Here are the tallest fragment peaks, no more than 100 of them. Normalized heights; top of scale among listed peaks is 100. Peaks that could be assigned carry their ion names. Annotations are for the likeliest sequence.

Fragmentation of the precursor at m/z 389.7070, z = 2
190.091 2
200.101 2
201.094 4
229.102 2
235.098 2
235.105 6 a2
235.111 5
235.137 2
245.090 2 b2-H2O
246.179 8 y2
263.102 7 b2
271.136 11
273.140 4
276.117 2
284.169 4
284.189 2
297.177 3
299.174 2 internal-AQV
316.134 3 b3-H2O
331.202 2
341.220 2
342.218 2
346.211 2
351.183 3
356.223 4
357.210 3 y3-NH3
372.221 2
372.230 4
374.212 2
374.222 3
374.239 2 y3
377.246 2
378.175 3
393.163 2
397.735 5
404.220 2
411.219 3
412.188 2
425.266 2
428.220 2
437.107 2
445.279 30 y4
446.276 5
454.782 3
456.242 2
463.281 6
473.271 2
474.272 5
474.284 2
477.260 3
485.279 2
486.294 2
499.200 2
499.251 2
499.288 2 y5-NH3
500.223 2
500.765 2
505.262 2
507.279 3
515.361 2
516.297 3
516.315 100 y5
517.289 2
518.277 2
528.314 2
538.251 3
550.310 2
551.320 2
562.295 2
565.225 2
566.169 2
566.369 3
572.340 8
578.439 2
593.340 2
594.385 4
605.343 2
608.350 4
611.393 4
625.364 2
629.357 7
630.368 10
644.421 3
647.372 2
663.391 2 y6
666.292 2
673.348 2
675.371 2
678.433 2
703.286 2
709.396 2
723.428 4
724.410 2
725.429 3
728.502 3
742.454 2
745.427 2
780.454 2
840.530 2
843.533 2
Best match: DFAAQVK
Chance of being right: 0.98
Not ruled out: none close
Chemical formula: C35H55N9O11
Calculated mass: 777.4021 Da
Backbone bonds with an ion: 5 of 6
From protein: Uncharacterized protein (NEF87_002526, A0ABY6HRV2)

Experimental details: Taxonomy: Candidatus Lokiarchaeum ossiferum. The study asks which proteins interact with the archaeal actin homologue (Lokiactin) in the Asgard archaeon Candidatus Lokiarchaeum ossiferum, as part of work on actin-dependent protrusion dynamics and crawling motility. Formaldehyde-crosslinked enrichment cultures were lysed, and Lokiactin complexes were immunoprecipitated with an anti-Lokiactin antibody, with IgG beads as the negative control, in replicate pull-downs. Conditions of this sample: material: formaldehyde-crosslinked cell lysate; treatment: anti-Lokiactin antibody pull-down; extract: immunoprecipitation, on-bead digest. Cleaved with trypsin. Note that the instrument was timsTOF HT.